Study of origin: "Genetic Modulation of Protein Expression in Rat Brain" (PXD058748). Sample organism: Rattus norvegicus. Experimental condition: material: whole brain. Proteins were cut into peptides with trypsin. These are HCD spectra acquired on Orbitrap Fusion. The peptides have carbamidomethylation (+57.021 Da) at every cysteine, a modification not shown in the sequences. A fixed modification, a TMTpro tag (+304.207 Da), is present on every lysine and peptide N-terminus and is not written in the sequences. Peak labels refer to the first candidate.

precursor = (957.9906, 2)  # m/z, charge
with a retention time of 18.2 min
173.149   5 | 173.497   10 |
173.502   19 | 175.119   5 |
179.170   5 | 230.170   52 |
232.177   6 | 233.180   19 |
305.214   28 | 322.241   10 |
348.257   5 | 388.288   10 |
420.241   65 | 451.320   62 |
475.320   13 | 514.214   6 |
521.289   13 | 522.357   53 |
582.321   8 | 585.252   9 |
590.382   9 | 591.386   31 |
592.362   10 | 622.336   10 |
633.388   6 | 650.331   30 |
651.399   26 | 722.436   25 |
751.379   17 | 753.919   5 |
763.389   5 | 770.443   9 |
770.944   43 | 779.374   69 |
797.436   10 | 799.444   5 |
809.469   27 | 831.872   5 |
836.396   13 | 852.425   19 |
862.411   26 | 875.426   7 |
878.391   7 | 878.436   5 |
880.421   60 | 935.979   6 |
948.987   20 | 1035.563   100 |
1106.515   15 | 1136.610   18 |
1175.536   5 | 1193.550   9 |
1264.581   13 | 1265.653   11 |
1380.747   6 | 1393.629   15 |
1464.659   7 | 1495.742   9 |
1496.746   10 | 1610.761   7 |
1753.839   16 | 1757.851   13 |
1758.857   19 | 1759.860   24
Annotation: 305.21 = cleaved tag; 420.24 = b1; 451.32 = y1; 514.21 = int. PESAE; 521.29 = b2; 522.36 = y2; 585.25 = int. PESAEA; 622.34 = a3; 633.39 = y3-H2O; 650.33 = b3; 651.40 = y3; 722.44 = y4; 751.38 = a4; 779.37 = b4; 809.47 = y5; 852.43 = a5; 862.41 = b5-H2O; 880.42 = b5; 948.99 = prec-H2O 2+; 1035.56 = y7; 1106.52 = b7; 1136.61 = y8; 1175.54 = b8-H2O; 1193.55 = b8; 1264.58 = b9; 1265.65 = y9; 1393.63 = b10; 1464.66 = b11; 1495.74 = y11; 1496.75 = y11 13C
Call: DTEETPESAEAK (confidence 0.99)
Formula: C68[13C]14H133N15[15N]4O32 | Theoretical neutral mass: 1913.9715 Da | Precursor error: -2.5 ppm | Explained intensity: 65% | Bond coverage: 10 of 11 | Observed mass: 1913.967 Da | Order not fixed by the main ion series: P6-E7